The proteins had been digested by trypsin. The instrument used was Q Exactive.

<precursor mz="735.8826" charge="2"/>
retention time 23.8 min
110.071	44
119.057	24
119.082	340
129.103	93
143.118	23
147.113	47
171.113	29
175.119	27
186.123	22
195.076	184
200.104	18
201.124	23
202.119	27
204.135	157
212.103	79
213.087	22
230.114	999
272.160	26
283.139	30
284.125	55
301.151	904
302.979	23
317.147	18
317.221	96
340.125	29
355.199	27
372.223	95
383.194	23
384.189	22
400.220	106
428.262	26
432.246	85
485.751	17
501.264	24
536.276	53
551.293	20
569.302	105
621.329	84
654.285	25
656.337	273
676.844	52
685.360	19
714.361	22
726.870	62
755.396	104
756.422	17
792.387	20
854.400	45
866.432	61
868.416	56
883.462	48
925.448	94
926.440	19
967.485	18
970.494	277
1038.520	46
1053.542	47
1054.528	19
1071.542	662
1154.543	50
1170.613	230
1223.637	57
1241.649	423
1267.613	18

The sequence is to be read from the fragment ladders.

The 2+ precursor ion, m/z 735.8826, has neutral mass 1469.751 Da.

y series read C-terminus first; origin at water plus a proton (19.018):
y1 147.113: +128.095 = K
y2 204.135: +57.022 = G
y3 317.221: +113.086 = L/I
y4 432.246: +115.025 = D
y5 569.302: +137.056 = H
y6 656.337: +87.035 = S
y7 755.396: +99.059 = V
y8 883.462: +128.066 = Q
y9 970.494: +87.032 = S
y10 1071.542: +101.048 = T
y11 1170.613: +99.071 = V
y12 1241.649: +71.036 = A
Spacing between the final y ion and MH+: 229.11 = a mass that would fit Q + T

In the b series, reading runs from the N-terminus and begins at a proton (1.007):
b2 230.114: +229.107 = a mass that would fit Q + T
b3 301.151: +71.037 = A
b4 400.220: +99.069 = V
b5 501.264: +101.044 = T
b ion 1154.543: +653.279 = an unresolved gap
The whole peptide (MH+ - H2O) lies 298.20 above the last b ion, matching an unresolved gap

Reading, N- to C-terminus: [229.107 Da]AVTSQVSHDLGK (unresolved stretches are given as masses). L is written for L/I.

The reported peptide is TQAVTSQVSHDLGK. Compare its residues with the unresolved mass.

229.107 = TQ (calculated 229.106)
Peptide mass: 1469.747 Da (calculated).

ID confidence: 99%
Assigned peaks: 110.071 = imm. H; 129.103 = y1-H2O; 143.118 = AV-CO internal; 147.113 = y1; 171.113 = AV internal; 186.123 = y2-H2O; 200.104 = QA internal; 201.124 = VT internal; 202.119 = a2; 204.135 = y2; 212.103 = b2-H2O; 213.087 = b2-NH3; 230.114 = b2; 272.160 = AVT internal; 283.139 = b3-H2O; 284.125 = b3-NH3; 301.151 = b3; 317.147 = TSQ internal; 317.221 = y3; 340.125 = SHD internal; 372.223 = a4; 383.194 = b4-NH3; 400.220 = b4; 432.246 = y4; 485.751 = y9²⁺; 501.264 = b5; 536.276 = y10²⁺; 551.293 = y5-H2O; 569.302 = y5; 621.329 = y12²⁺; 656.337 = y6; 676.844 = y13-NH3²⁺; 685.360 = y13²⁺; 726.870 = precursor-H2O²⁺; 755.396 = y7; 866.432 = y8-NH3; 883.462 = y8; 970.494 = y9; 1053.542 = y10-H2O; 1054.528 = y10-NH3; 1071.542 = y10; 1154.543 = b11; 1170.613 = y11; 1223.637 = y12-H2O; 1241.649 = y12